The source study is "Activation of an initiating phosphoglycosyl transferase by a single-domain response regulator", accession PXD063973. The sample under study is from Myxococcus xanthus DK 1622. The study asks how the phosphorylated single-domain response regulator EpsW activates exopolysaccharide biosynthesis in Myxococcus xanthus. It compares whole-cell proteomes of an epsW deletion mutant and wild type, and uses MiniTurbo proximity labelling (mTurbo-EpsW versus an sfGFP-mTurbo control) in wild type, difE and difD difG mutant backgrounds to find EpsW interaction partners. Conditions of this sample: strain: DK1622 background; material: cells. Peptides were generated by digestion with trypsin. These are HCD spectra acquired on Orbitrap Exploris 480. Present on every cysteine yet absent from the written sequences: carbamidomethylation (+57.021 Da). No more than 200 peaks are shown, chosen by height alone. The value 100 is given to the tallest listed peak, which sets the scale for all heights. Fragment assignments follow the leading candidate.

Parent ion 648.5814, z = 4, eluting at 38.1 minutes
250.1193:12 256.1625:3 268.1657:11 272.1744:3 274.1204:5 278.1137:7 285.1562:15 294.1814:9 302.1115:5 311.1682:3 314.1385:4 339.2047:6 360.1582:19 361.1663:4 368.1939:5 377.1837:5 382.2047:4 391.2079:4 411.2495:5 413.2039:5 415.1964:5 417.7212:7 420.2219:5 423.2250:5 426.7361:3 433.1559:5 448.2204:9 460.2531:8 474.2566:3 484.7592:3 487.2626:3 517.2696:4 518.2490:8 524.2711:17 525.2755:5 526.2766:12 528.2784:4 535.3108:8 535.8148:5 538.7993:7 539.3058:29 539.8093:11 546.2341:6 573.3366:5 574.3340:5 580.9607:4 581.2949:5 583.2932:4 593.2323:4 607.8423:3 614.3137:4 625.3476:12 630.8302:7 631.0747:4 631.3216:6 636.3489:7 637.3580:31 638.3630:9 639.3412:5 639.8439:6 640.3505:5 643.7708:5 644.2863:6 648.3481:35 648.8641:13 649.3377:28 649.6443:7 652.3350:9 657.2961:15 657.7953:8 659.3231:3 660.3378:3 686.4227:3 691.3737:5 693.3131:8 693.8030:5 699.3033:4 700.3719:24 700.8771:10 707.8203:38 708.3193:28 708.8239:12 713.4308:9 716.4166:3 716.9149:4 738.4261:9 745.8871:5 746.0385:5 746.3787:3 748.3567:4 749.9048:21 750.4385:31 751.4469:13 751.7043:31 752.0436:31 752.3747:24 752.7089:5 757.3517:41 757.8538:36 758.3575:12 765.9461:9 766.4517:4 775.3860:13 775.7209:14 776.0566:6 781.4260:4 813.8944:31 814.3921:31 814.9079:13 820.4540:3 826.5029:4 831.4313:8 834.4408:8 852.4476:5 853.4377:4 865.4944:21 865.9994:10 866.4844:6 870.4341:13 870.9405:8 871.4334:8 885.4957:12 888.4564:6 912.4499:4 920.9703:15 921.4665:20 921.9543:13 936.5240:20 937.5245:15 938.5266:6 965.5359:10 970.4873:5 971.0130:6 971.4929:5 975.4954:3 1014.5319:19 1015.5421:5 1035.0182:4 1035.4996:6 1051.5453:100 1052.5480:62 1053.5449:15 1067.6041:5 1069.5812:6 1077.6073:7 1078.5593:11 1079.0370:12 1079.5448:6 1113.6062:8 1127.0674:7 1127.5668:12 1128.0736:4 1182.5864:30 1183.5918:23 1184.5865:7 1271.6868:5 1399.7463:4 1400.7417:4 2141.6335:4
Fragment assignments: b3 = 268.1657; y5++ = 278.1137; b4 = 339.2047; b7 = 652.3350; y13++ = 657.2961; y13++ 13C = 657.7953; y14-NH3++ = 699.3033; y14++ = 707.8203; y14++ 13C = 708.3193; y14++ 13C2 = 708.8239; y15-H2O++ = 748.3567; y15++ = 757.3517; y15++ 13C = 757.8538; y15++ 13C2 = 758.3575; y16++ = 813.8944; y16++ 13C = 814.3921; b9-H2O = 834.4408; b9 = 852.4476; y17++ = 870.4341; y17++ 13C = 870.9405; y18-NH3++ = 912.4499; y18++ = 920.9703; y18++ 13C = 921.4665; b10 = 965.5359; y19++ = 970.4873; y20++ = 1035.0182; y22++ = 1127.0674; y22++ 13C = 1127.5668; y22++ 13C2 = 1128.0736
Shortlist:
- APVAPSEVTLLVTGGAFGQLQPSEGK plus a calcium ion in place of two protons (+37.947 Da), site not determined (prob. 0.40)
- none of these (prob. 0.60)
Neutral mass: 2590.296 Da